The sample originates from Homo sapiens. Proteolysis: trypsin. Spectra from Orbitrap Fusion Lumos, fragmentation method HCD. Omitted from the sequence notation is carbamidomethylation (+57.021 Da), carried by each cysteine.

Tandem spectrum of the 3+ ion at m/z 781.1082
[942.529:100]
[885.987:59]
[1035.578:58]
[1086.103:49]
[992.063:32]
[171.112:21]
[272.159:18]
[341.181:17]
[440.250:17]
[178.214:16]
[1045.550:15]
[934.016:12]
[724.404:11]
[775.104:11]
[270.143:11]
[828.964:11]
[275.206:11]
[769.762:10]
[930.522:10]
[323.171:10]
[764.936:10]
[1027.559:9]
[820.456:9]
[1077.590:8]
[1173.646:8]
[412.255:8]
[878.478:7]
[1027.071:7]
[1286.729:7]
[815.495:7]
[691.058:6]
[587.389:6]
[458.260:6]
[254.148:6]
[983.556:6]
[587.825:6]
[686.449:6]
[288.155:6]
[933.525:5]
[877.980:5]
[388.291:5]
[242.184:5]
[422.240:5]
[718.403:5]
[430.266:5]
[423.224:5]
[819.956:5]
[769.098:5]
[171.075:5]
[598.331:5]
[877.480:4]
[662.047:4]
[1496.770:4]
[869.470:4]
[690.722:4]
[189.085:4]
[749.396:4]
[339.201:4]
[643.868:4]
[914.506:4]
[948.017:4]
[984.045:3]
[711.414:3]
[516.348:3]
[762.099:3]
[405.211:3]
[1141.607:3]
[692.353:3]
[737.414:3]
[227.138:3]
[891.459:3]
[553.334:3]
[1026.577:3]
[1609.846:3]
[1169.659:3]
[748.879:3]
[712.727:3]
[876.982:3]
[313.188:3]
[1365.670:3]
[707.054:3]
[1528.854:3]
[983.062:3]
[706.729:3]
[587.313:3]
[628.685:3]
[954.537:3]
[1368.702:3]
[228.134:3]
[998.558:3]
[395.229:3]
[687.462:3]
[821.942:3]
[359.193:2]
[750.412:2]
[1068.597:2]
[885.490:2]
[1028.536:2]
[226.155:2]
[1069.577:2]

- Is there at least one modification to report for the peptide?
  Yes. To be listed: a diglycine remnant of ubiquitin on K9.

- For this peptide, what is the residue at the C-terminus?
  Lysine (K).

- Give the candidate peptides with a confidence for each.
  GLTSVINQK[+114.0429]LKDDEVAQLKK 99%

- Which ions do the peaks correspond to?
  275.21: y2
388.29: y3
516.35: y4
587.39: y5
686.45: y6
815.50: y7
930.52: y8
1045.55: y9
1173.65: y10
1286.73: y11
643.87: y11++
1528.85: y12
764.94: y12++
828.96: y13++
885.99: y14++
942.53: y15++
992.06: y16++
1035.58: y17++
690.72: y17+++
1086.10: y18++
724.40: y18+++
762.10: y19+++
171.11: b2
272.16: b3
359.19: b4
458.26: b5
819.96: y13-H2O++
820.46: y13-NH3++
876.98: y14-H2O++
877.48: y14-NH3++
933.53: y15-H2O++
934.02: y15-NH3++
983.06: y16-H2O++
983.56: y16-NH3++
1026.58: y17-H2O++
1027.07: y17-NH3++
1077.59: y18-NH3++
254.15: b3-H2O
341.18: b4-H2O
440.25: b5-H2O
553.33: b6-H2O
430.27: a5
775.10: parent-H2O+++
171.08: int TS-H2O
189.09: int TS
228.13: int IN
242.18: int LK
270.14: int TSV-H2O
288.16: int TSV
313.19: int AQL
412.26: int VAQL
598.33: int INQK[+114.0429]
691.06: y17+++ iso1
877.98: y14-NH3++ iso1
878.48: y14-NH3++ iso2